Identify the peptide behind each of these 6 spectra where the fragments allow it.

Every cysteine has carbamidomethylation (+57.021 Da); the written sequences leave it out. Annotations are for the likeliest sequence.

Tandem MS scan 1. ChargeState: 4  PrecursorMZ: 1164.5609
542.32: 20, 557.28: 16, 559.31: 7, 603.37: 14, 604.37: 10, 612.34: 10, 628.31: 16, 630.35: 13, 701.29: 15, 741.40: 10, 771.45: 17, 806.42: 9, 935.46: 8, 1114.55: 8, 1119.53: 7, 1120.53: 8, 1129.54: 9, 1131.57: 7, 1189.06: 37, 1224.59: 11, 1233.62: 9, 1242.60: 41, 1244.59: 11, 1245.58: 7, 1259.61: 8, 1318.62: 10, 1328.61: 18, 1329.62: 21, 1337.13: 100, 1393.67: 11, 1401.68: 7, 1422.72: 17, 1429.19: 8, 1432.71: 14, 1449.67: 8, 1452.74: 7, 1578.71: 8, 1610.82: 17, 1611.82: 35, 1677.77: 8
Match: no confident match
Neutral mass: 4654.214 Da

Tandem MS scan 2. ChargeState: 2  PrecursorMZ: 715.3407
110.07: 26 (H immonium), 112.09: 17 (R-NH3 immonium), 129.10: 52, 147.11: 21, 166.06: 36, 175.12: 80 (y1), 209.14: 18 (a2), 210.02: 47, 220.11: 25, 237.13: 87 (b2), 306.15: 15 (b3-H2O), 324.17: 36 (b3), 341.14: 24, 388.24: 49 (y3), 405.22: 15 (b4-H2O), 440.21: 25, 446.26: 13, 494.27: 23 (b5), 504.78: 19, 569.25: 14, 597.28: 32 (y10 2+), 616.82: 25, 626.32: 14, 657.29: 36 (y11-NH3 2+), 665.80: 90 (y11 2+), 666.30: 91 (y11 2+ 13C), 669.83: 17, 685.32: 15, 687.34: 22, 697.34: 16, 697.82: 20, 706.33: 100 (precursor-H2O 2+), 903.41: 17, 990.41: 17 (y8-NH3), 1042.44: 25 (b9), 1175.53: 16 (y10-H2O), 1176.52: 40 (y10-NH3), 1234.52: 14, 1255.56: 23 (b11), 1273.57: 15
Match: VHSVAWSCDGRR (0.99)
Share of listed intensity explained: 65%; Protein match: THO complex subunit 3 (Thoc3, Q8VE80); Neutral mass: 1428.667 Da

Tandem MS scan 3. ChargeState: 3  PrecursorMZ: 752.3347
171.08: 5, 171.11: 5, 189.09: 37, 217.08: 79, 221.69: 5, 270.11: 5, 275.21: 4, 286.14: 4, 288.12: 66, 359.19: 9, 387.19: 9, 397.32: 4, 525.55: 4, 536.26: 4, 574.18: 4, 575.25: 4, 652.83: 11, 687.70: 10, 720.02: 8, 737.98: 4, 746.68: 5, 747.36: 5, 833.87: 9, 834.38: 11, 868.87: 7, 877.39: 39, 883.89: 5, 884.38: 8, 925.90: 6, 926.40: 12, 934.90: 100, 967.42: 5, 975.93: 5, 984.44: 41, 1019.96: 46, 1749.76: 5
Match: no reliable match
Neutral mass: 2253.982 Da

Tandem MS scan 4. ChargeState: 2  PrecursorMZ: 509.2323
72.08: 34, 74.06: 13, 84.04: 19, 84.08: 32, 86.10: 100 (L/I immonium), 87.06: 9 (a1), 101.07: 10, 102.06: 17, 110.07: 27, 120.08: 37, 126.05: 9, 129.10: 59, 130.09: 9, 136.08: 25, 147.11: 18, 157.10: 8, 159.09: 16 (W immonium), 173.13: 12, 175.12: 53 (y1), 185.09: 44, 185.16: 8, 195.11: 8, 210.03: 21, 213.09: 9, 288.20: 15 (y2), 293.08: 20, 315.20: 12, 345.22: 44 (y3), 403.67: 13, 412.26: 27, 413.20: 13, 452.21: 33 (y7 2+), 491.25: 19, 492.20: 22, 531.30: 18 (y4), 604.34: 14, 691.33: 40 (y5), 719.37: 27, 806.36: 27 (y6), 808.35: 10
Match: NPDCWGIR (0.99)
Share of listed intensity explained: 37%; Protein match: Cell division cycle-associated protein 7 (Cdca7, Q9D0M2); Neutral mass: 1016.450 Da

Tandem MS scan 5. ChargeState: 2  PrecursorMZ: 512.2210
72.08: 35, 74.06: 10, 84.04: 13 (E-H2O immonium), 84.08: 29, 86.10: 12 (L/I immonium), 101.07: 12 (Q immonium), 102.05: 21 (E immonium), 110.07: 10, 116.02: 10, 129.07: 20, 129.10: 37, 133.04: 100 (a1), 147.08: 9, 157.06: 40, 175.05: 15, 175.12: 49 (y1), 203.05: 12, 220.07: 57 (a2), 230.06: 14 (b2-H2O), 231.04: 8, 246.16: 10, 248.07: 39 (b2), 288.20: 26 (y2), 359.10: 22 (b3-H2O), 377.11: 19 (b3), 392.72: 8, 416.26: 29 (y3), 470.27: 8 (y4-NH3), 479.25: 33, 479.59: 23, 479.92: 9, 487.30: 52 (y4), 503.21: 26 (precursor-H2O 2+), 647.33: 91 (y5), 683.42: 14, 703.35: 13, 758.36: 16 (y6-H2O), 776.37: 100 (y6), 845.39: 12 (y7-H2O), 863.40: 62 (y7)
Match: CSECAQLR (0.99)
Share of listed intensity explained: 69%; Protein match: Gap junction beta-5 protein (Gjb5, Q02739); Neutral mass: 1022.427 Da

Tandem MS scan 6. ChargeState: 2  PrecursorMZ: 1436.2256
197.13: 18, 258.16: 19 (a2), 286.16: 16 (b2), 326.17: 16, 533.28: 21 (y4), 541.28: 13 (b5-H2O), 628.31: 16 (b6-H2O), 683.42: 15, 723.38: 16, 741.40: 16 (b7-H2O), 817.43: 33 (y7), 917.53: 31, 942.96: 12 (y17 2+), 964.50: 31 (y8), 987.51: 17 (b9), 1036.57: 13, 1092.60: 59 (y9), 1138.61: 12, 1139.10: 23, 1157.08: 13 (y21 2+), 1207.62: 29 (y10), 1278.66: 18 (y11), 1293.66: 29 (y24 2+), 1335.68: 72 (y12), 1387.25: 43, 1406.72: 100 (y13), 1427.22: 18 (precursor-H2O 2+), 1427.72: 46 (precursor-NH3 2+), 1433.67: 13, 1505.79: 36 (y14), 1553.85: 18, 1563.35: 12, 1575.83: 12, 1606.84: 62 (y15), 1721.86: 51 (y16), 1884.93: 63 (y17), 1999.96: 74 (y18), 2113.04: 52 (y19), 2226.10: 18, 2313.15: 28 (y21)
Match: WVTTASLLDYDTVAGADKFGNICVVR (0.99)
Share of listed intensity explained: 78%; Protein match: Splicing factor 3B subunit 3 (Sf3b3, Q921M3); Neutral mass: 2870.437 Da

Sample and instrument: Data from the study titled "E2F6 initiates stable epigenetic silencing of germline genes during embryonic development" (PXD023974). This sample is of Mus musculus origin. Anti-HA microbead immunoprecipitation from 1 mg nuclear extract, SDS elution, methanol/ammonium acetate precipitation, trypsin digestion; nanoLC-MS/MS on EASY-nLC 1000 with Q Exactive Plus, 160 min gradient; Mascot/Proline identification, spectral count quantification. The instrument used was Q Exactive Plus.